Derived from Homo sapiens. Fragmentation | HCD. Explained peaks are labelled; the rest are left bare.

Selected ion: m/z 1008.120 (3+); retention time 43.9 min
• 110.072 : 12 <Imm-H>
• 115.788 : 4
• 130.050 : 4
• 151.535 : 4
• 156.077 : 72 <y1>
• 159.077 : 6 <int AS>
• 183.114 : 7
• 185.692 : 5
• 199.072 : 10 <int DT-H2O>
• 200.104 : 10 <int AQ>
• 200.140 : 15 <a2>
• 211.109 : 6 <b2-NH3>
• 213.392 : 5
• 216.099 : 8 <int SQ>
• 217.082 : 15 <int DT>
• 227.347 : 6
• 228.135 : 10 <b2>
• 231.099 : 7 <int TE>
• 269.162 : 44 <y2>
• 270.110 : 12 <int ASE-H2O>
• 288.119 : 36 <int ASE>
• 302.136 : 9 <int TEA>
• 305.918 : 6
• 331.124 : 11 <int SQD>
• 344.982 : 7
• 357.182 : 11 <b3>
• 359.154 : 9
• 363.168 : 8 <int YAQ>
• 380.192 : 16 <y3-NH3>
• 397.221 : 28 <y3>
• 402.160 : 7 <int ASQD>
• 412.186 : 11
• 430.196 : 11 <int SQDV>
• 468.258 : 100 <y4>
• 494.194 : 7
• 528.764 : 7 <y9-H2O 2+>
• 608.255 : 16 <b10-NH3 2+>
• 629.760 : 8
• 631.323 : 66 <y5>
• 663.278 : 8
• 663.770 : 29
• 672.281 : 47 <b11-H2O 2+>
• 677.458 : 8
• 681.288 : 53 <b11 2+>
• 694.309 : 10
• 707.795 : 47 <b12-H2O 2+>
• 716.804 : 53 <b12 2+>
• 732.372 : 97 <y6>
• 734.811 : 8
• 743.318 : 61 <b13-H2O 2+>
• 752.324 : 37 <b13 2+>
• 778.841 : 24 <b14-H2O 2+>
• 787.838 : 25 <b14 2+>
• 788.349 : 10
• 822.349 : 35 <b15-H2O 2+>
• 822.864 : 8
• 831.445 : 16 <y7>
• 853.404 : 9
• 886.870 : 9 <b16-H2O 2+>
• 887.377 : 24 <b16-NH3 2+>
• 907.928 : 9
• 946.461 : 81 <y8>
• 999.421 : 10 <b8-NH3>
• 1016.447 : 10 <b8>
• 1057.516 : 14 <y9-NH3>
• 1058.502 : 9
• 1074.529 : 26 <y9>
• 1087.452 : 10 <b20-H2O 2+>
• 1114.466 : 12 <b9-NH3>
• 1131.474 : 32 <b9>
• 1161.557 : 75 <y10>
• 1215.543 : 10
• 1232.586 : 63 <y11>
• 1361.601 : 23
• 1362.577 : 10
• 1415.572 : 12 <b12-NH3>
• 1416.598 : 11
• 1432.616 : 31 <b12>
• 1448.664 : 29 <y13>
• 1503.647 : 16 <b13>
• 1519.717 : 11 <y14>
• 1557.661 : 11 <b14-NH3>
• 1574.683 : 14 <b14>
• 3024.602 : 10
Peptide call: QVEEDRQMDTEAAASEASQDVTYAQLH
Certainty: 99%
Elemental formula: C123H192N36O51S
Monoisotopic mass: 3021.3258 Da
Bonds covered: 19 of 26
From protein: Leukocyte immunoglobulin-like receptor subfamily B member 3 (LILRB3, O75022)
Protein positions: 573-599
Species: Homo sapiens
Order not shown by the fragments: Q1-V2, E4-M8, T10-E11, S15-E16